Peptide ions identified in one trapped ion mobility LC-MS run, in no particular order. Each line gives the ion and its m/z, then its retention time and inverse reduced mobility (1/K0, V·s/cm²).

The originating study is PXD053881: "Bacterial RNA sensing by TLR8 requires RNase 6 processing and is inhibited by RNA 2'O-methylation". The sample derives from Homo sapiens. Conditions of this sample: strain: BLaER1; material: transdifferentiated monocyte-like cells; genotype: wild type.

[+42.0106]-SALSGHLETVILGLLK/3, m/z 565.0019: 93.1 min, 1/K0 0.844
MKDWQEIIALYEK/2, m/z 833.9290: 77.8 min, 1/K0 1.099
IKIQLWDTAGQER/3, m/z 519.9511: 53.4 min, 1/K0 0.772
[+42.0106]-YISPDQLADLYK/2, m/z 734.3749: 86.1 min, 1/K0 0.994
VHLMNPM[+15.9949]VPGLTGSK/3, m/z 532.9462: 50.7 min, 1/K0 0.771
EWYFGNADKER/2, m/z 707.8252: 35.9 min, 1/K0 1.011
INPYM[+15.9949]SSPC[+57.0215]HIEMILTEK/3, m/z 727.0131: 65.6 min, 1/K0 0.875
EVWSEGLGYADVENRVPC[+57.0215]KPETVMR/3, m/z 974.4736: 66.4 min, 1/K0 1.069
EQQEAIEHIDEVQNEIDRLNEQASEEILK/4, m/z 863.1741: 84.3 min, 1/K0 0.938
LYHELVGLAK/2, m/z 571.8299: 36.3 min, 1/K0 0.918
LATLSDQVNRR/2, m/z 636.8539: 16.5 min, 1/K0 0.961
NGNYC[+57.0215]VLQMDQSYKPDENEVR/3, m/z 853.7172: 51.9 min, 1/K0 0.954
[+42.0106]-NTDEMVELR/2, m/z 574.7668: 46.3 min, 1/K0 0.874
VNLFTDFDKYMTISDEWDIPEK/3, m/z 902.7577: 89.9 min, 1/K0 0.988
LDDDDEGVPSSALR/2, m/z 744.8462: 36.0 min, 1/K0 0.980
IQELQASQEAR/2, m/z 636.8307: 15.2 min, 1/K0 0.900
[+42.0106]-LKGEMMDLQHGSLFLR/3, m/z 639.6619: 72.3 min, 1/K0 0.884
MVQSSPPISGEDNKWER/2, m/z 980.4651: 33.1 min, 1/K0 1.144
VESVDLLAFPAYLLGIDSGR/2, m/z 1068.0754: 95.2 min, 1/K0 1.190
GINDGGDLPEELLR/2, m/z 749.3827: 71.3 min, 1/K0 0.999
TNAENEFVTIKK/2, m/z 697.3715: 24.6 min, 1/K0 0.973
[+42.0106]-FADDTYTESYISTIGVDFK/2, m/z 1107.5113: 90.0 min, 1/K0 1.223
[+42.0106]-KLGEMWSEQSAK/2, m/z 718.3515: 37.8 min, 1/K0 0.979
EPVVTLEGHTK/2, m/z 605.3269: 17.7 min, 1/K0 0.924
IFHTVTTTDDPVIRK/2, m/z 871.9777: 29.2 min, 1/K0 1.122
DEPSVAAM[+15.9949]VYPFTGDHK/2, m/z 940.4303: 56.4 min, 1/K0 1.189
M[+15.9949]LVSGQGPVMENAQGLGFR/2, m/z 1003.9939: 65.8 min, 1/K0 1.161
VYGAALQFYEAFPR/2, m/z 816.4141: 79.5 min, 1/K0 1.062
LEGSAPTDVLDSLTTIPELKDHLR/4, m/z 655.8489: 84.0 min, 1/K0 0.872
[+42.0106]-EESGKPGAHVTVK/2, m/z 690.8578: 7.4 min, 1/K0 0.948
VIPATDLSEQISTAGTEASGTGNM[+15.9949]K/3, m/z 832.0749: 61.8 min, 1/K0 1.072